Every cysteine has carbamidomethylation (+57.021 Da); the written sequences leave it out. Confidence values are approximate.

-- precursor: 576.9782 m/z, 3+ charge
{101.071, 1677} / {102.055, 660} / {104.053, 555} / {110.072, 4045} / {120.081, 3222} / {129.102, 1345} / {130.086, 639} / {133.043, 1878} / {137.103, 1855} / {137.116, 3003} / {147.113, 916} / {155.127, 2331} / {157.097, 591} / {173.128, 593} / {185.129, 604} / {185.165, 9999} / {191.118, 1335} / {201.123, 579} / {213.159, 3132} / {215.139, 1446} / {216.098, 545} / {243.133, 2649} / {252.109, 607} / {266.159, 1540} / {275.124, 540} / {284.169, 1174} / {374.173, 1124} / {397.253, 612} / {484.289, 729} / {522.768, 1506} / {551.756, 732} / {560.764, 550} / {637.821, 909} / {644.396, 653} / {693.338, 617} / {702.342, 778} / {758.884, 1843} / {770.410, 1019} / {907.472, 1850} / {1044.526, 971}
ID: LVLEMVHHNTASLEK(+8.01), probability 0.99
PTMs: a heavy SILAC label on K15
Molecular formula: C69[13C]6H125N19[15N]2O23S
Matched intensity: 74%
Cleavages seen: 10 of 14
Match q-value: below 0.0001
From protein: Tyrosine-protein kinase BAZ1B (BAZ1B, Q9UIG0)
Position in protein: 87-101
Observed mass: 1727.913 Da
Fragment ions: y1 +K(+8.01) (155.127), y2 +E (284.169), y3 +L (397.253), y4 +S (484.289), y7 +NTA (770.410), y8 +H (907.472), y9 +H (1044.526), y9^2 (522.768), y11^2 +MV (637.821), y12^2 +E (702.342), y13^2 +L (758.884), b2 +LV (213.159), y1-H2O (137.116), y2-H2O (266.159), y12-H2O^2 (693.338), a2 (185.165), internal-SL-CO (173.128), internal-SL (201.123), internal-LE-CO (215.139), internal-NT (216.098), internal-LE (243.133), internal-HN (252.109), internal-HH (275.124), internal-LEM (374.173), immonium E (102.055), immonium M (104.053), immonium H (110.072)

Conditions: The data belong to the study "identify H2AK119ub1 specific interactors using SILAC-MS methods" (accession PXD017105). The sample comes from Homo sapiens. The proteins underwent trypsin digestion. The mass spectrometer used was Q Exactive, with HCD as the fragmentation method.